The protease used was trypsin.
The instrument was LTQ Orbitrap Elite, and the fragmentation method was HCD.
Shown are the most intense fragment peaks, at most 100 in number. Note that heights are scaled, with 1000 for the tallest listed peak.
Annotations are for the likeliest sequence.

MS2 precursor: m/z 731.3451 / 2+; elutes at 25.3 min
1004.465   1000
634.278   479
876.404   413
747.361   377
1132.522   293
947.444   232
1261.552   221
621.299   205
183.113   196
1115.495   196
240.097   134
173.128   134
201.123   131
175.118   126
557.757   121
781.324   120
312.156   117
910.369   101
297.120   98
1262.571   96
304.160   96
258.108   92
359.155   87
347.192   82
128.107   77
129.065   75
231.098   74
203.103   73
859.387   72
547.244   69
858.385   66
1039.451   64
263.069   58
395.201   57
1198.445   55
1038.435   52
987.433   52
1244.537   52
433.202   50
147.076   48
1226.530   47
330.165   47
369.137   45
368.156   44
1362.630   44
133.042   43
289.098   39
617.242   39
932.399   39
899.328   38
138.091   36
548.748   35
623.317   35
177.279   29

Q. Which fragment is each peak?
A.
y(1)	175.118
y(2)	304.160
y(3)	433.202
y(4)	547.244
y(5)	634.278
y(6)	747.361
y(7)	876.404
y(8)	947.444
y(9)	1004.465
y(10)	1132.522
y(11)	1261.552
b(2)	201.123
b(3)	330.165
y(7)-H2O	858.385
y(9)-NH3	987.433
y(10)-NH3	1115.495
y(10)-H2O++	557.757
y(11)-NH3	1244.537
b(2)-H2O	183.113
b(3)-H2O	312.156
a(2)	173.128
int. GA	129.065
int. TE-CO	203.103
int. TE	231.098
int. EQ-H2O	240.097
int. EQ	258.108
int. TEQ	359.155
y(7)-H2O 13C	859.387

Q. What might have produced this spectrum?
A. VTEQGAELSNEER (confident)